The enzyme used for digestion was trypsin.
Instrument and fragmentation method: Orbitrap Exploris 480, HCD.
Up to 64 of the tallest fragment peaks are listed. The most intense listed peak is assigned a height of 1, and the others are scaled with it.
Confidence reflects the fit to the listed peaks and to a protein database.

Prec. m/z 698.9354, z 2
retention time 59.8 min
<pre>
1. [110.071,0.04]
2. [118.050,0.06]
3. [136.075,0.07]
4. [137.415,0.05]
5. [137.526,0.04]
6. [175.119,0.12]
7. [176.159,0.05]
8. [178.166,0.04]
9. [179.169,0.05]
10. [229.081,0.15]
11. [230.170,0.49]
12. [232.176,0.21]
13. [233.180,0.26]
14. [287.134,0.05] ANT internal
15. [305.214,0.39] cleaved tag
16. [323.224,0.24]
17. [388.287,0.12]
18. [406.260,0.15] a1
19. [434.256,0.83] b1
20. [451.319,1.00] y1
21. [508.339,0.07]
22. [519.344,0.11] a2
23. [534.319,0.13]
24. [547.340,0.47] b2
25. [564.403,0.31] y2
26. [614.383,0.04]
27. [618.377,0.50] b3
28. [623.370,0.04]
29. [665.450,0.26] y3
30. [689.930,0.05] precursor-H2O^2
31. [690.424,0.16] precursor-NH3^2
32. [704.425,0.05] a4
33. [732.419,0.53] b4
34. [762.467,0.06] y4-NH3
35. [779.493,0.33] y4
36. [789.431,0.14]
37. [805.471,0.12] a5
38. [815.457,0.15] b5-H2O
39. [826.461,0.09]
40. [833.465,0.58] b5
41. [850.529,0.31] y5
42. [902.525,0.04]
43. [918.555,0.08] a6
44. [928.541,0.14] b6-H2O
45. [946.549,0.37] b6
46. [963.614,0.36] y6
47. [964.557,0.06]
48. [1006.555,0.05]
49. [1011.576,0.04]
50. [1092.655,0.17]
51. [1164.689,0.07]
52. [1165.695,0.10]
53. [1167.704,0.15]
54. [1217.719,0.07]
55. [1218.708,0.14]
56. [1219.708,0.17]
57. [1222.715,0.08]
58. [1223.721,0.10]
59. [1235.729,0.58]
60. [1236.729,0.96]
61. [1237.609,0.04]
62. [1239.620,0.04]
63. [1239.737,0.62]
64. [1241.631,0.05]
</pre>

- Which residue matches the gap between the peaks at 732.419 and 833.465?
  Peak-to-peak difference 101.046; matches threonine (T), residue mass 101.048.

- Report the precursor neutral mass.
  1395.856 Da, from (m/z − 1.00728) × 2.

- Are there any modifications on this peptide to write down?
  Yes, the following: a TMTpro tag on the N-terminus and a TMTpro tag on K7.

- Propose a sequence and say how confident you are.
  (+304.21)-ELANTIK(+304.21) 0.99

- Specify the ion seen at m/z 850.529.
  m/z 850.529 corresponds to y5, i.e. the last 5 residues (ANTIK), charge 1+.